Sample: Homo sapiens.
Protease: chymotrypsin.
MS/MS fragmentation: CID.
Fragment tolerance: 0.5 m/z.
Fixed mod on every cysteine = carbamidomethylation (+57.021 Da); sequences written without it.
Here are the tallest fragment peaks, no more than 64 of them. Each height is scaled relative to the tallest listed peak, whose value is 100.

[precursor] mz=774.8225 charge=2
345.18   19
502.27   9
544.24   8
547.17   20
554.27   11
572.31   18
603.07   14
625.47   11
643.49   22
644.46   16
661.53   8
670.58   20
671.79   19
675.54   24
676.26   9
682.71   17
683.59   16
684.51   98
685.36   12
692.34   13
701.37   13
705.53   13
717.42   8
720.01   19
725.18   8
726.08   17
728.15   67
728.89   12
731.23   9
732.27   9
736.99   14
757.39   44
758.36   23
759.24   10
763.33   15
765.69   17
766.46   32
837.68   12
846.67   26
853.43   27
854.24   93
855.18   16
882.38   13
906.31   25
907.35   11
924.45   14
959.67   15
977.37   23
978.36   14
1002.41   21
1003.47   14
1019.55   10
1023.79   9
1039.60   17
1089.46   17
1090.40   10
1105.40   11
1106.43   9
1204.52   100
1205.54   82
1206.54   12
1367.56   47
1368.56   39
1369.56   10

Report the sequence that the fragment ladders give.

Precursor at m/z 774.8225 and 2+, hence neutral mass 1547.630 Da.

y ions in order from the C-terminus, measured from water plus a proton (19.018):
y2 345.18: +326.16 = possibly Y + Y
y4 547.17: +201.99 = a mass that would fit A + M, or D + S, or T + T
y5 676.26: +129.09 = E
y7 906.31: +230.05 = a mass that would fit D + D, or E + T, or M + V
y8 977.37: +71.06 = A
y9 1105.40: +128.03 = K/Q
Remainder from the last y ion to MH+: 443.24 = unidentified residues

b fragments, read from the N-terminus, starting with one proton (1.007):
b 572.31: +571.30 = unidentified residues
b 643.49: +71.18 = A
b 1002.41: +358.92 = unidentified residues
b 1089.46: +87.05 = S
b 1204.52: +115.06 = D
b 1367.56: +163.04 = Y
What remains between the final b ion and the whole peptide (MH+, less water)? 163.07 = Y

The steps fix {443.24}(K/Q)A{230.05}ESDYY, where a mass stands for residues that they leave open.

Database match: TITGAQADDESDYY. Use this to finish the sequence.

443.24 Da is TITGA, whose residues add up to 443.238.
230.05 Da is DD, whose residues add up to 230.054.
Its calculated mass is 1547.626 Da, and the precursor gives 1547.630.

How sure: very strong, 99%
Interpreted peaks:
- y2, 345.18
- y4, 547.17
- y5, 676.26
- y7, 906.31
- y8, 977.37
- y9, 1105.40
- b6, 572.31
- b7, 643.49
- b10, 1002.41
- b11, 1089.46
- b12, 1204.52
- b13, 1367.56
- b6-H2O, 554.27
- p-H2O^2+, 765.69
- y7 13C, 907.35
- y8 13C, 978.36
- b10 13C, 1003.47
- b11 13C, 1090.40
- y9 13C, 1106.43
- b12 13C, 1205.54
- b13 13C, 1368.56